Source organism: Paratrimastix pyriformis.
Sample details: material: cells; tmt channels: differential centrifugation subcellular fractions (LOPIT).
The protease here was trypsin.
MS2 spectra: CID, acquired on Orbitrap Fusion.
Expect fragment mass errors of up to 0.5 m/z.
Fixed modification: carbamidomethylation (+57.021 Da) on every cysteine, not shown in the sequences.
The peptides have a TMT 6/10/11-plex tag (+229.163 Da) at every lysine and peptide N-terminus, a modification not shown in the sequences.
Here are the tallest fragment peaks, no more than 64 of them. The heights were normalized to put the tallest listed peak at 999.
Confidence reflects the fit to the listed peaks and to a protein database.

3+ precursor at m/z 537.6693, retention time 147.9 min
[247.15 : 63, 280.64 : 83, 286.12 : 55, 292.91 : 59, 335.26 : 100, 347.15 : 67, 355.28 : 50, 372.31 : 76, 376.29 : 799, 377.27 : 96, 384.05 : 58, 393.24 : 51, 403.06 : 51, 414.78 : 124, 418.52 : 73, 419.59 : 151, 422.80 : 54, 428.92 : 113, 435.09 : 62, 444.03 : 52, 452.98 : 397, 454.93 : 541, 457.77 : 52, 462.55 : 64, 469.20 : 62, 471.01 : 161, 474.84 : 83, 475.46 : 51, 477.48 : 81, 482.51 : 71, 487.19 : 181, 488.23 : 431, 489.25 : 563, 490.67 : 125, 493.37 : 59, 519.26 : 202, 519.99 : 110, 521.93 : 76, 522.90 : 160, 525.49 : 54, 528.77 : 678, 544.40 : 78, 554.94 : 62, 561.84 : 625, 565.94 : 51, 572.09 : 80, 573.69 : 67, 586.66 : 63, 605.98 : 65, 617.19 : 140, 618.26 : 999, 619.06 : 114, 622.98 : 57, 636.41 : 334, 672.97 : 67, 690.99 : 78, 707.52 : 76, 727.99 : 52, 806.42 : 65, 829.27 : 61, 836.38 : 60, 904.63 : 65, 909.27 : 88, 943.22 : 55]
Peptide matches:
1. YGLLEVAFLK, 0.99
Monoisotopic mass: 1609.9849 Da; Backbone bonds with an ion: 6 of 9; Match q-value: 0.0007; From protein: ADP-ribosylhydrolase ARH3 (PAPYR_9262, A0ABQ8UEB0); Residues: 1106-1115; Species: Paratrimastix pyriformis; Residues whose order the peaks leave open: G2-E5
Annotation:
y1 376.29
y1 iso1 377.27
b1 393.24
b6 2+ 452.98
b7 2+ 488.23
y2 489.25
b8 2+ 561.84
b9 2+ 618.26
y3 636.41
y4 707.52
y5 806.42
b6 904.63